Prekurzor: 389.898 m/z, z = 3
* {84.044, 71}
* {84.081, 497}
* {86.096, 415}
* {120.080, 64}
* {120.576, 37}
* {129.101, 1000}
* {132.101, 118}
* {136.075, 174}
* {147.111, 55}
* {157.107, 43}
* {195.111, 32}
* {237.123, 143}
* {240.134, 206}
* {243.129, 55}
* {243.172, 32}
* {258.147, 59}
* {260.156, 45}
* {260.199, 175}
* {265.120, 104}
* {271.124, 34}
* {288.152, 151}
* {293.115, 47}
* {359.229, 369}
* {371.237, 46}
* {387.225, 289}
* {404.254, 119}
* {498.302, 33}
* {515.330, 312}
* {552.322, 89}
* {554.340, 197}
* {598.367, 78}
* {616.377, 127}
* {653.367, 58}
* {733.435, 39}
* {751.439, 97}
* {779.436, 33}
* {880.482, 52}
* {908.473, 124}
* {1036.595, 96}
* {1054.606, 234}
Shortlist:
  RMVKTYEKL 0.99
Mods: none; Formula: C52H90N14O14S; Calculated mass: 1166.6482 Da; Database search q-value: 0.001; Protein: Integrin beta-2 (ITGB2, P05107); Taxon: Homo sapiens; Precursor neutral mass: 1166.672 Da
Fragment annotation: 84.044 is imm(E-H2O), 84.081 is imm(K-NH3), 86.096 is imm(L/I), 132.101 is y1, 136.075 is imm(Y), 237.123 is internal-TY-CO, 240.134 is internal-EK-H2O, 243.172 is y2-NH3, 258.147 is internal-EK, 260.156 is a2, 260.199 is y2, 265.120 is internal-TY, 271.124 is b2-NH3, 288.152 is b2, 293.115 is internal-YE, 359.229 is a3, 371.237 is y3-H2O, 387.225 is b3, 498.302 is b4-NH3, 515.330 is b4, 552.322 is y4, 598.367 is b5-H2O, 616.377 is b5, 653.367 is y5, 751.439 is a6, 779.436 is b6, 880.482 is y7, 908.473 is b7, 1036.595 is b8

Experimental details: The sample was prepared from Homo sapiens. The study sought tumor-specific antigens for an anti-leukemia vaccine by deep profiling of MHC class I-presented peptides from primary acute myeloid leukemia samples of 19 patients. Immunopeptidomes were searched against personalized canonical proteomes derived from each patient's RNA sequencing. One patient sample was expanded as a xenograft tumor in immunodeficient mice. Experimental condition: material: leukemic blasts; clinical group: acute myeloid leukemia; extract: MHC class I peptides. Enzyme field: none; sample not digested. The experiment used Q Exactive HF as its mass spectrometer.